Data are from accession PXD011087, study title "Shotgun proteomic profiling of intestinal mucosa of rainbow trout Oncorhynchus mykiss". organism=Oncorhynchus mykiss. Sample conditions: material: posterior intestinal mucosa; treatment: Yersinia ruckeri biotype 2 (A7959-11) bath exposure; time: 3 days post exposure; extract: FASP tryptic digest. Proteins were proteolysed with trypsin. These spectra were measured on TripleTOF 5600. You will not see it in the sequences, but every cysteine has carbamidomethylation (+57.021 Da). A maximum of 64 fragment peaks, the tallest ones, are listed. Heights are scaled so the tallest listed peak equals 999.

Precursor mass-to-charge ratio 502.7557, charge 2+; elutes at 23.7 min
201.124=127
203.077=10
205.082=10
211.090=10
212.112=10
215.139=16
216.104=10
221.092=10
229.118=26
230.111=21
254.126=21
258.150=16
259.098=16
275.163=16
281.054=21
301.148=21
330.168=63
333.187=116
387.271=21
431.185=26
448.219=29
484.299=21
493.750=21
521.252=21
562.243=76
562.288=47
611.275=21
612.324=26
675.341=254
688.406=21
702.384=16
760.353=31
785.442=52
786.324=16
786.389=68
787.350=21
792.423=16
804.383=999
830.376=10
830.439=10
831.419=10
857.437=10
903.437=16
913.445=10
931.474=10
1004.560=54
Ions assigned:
- y3 +GTR, 333.187
- y4 +D, 448.219
- y6 +LN, 675.341
- y7 +E, 804.383
- y8 +V, 903.437
- b2 +TV, 201.124
- b3 +E, 330.168
- b8, 830.376
- y4-NH3, 431.185
- y7-H2O, 786.389
- y7-NH3, 787.350
- prec-H2O++, 493.750
- int. VE, 229.118
Match: TVELNDGTR [0.99]
Modifications: none; Chemical formula: C40H69N13O17; Bond coverage: 6 of 8; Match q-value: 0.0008; Observed mass: 1003.497 Da; Residues whose order the peaks leave open: L4-N5, G7-T8